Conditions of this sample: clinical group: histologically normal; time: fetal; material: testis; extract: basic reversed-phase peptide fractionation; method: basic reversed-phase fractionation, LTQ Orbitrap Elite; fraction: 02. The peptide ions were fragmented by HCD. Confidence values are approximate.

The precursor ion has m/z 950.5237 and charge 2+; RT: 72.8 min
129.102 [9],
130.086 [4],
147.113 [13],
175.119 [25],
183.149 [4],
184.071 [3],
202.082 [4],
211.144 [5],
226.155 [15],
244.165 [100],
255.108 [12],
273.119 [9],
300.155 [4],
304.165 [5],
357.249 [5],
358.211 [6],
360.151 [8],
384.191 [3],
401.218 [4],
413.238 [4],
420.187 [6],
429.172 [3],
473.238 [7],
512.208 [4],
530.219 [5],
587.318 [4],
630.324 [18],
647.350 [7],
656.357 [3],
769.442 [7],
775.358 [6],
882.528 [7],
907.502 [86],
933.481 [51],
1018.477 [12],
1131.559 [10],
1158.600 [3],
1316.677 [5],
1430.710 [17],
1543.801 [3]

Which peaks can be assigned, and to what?
147.113 -> y1 +K, 244.165 -> y2 +P, 357.249 -> y3 +I, 202.082 -> b2 +[Carbamyl]-AS, 273.119 -> b3 +A, 360.151 -> b4 +S, 775.358 -> b8, 1018.477 -> b10 +KD, 1131.559 -> b11 +I, 1430.710 -> b14 +LAD, 1543.801 -> b15 +L, 129.102 -> y1-H2O, 130.086 -> y1-NH3, 226.155 -> y2-H2O, 184.071 -> b2-H2O, 255.108 -> b3-H2O, 429.172 -> b5-H2O, 530.219 -> b6-H2O, 183.149 -> int IP-CO, 211.144 -> int IP, 300.155 -> int LAD, 413.238 -> int DILA

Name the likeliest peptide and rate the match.
1) [Carbamyl]-ASASSTNLKDILADLIPK | 0.99

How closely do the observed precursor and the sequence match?
Theory gives m/z 950.5229; the error is then +0.8 ppm.